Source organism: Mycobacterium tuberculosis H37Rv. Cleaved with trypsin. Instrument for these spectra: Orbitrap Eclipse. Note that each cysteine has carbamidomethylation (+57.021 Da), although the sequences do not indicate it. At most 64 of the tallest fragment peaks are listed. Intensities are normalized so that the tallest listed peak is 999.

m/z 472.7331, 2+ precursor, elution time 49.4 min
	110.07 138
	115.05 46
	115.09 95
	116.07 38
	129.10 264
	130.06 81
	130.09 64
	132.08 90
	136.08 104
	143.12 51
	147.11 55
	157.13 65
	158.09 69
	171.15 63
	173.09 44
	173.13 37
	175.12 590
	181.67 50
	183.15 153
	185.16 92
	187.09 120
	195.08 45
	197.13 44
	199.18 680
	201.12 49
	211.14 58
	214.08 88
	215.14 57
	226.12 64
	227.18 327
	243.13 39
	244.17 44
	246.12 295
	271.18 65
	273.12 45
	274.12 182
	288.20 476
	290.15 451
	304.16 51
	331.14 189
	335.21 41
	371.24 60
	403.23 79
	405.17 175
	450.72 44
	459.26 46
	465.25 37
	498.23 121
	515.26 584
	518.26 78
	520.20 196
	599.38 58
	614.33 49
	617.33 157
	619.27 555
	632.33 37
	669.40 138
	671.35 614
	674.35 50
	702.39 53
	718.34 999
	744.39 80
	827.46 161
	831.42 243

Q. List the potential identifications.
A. SWGVPQDR
Probability correct: 99%

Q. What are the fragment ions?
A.
- y1-NH3, 158.09
- y1, 175.12
- a2, 246.12
- y2-NH3, 273.12
- b2, 274.12
- y2, 290.15
- b3, 331.14
- y4-NH3, 498.23
- y4, 515.26
- y5, 614.33
- y6, 671.35
Apparently also in the isolation window: ILVVDDDR [z=2] - b2 227.18, y3 405.17, y4 520.20, y5 619.27, y6 718.34, y7 831.42